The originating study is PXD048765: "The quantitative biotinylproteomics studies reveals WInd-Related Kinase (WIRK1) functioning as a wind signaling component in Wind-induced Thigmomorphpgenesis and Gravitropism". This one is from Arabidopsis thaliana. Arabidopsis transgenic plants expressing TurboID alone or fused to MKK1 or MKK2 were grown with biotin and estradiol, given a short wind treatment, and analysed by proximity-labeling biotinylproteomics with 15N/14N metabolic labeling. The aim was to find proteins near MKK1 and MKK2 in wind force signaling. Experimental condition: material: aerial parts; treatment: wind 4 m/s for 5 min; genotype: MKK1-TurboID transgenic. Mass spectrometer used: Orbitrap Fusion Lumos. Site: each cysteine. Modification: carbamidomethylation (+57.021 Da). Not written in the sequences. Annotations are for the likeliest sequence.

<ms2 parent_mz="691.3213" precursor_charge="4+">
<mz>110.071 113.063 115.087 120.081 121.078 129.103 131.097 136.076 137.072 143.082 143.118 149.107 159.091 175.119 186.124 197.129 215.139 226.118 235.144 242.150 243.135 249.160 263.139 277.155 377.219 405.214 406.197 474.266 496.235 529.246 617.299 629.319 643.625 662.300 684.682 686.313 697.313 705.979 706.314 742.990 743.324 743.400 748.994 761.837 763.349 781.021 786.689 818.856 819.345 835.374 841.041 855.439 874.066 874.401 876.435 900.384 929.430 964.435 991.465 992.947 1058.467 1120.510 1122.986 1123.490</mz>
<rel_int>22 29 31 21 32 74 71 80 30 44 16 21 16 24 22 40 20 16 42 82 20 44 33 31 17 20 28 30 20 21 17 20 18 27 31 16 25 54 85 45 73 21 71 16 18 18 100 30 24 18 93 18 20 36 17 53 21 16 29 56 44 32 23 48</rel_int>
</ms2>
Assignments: y1+ +R = 175.12, y4+ +AVE = 474.27, y7+ +CNK = 876.44, y8+ +D = 991.47, y8++ = 496.24, y9+ +E = 1120.51, y10++ +I = 617.30, y11++ +C = 697.31, y12++ +E = 761.84, y13++ +N = 818.86, y14++ +Y = 900.38, y15++ +K = 964.44, y16++ +G = 992.95, y16+++ = 662.30, y17++ +M = 1058.47, y17+++ = 705.98, y18++ +E = 1122.99, y18+++ = 748.99, y19+++ +L = 786.69, y20+++ +Y = 841.04, y21+++ +V = 874.07, b2+ +AA = 143.08, b3+ +V = 242.15, b4+ +Y = 405.21, a2+ = 115.09, a4+ = 377.22, int GK = 186.12, int LE-CO = 215.14, int VY-CO = 235.14, int LE = 243.14, int YL-CO = 249.16, int VY = 263.14, int YL = 277.16, int YLE = 406.20, Y immonium = 136.08, y17+++ M+1 = 706.31, y13++ M+1 = 819.35, y21+++ M+1 = 874.40, y18++ M+1 = 1123.49
Candidate: AAVYLEMGKYNECIEDCNKAVER
Match confidence: 0.99
Theoretical neutral mass: 2761.2510 Da
Mass error: +1.9 ppm
From protein: Hsp70-Hsp90 organizing protein 1 (HOP1, Q9LNB6)
Location: 285-307
Organism: Arabidopsis thaliana
Neutral mass: 2761.256 Da